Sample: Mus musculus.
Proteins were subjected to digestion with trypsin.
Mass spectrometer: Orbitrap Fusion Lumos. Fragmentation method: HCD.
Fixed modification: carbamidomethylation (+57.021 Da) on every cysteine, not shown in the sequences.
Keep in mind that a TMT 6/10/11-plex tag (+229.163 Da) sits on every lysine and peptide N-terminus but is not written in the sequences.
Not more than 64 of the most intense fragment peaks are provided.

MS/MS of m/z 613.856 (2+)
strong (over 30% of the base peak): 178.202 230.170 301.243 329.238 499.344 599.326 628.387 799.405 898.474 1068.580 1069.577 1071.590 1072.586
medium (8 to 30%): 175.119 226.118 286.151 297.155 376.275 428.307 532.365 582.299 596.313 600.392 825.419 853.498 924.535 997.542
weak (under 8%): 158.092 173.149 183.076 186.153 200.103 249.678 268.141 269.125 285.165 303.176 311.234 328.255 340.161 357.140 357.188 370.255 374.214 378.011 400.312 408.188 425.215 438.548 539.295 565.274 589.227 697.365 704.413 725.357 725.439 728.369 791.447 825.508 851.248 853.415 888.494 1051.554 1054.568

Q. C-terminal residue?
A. Arginine, written R.

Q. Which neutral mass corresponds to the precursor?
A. (m/z − 1.00728) × 2 = 1225.697 Da.

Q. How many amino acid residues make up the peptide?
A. 9 amino acid residues.

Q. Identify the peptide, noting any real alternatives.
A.
#1 VVAEPQAQR, 99%

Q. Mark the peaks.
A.
y1-NH3: 158.09
y1: 175.12
internal-QA: 200.10
internal-PQ: 226.12
intact tag: 230.17
y2-H2O: 285.17
y2-NH3: 286.15
internal-PQA: 297.16
a1: 301.24
y2: 303.18
b1: 329.24
y3-NH3: 357.19
y3: 374.21
a2: 400.31
internal-PQAQ: 425.22
b2: 428.31
b3: 499.34
y5-NH3: 582.30
y5: 599.33
a4: 600.39
b4: 628.39
b5: 725.44
y6: 728.37
y7: 799.41
a6: 825.51
b6: 853.50
y8: 898.47
b7: 924.54

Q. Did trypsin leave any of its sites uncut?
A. Zero missed sites.

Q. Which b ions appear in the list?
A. b1, b2, b3, b4, b5, b6 and b7.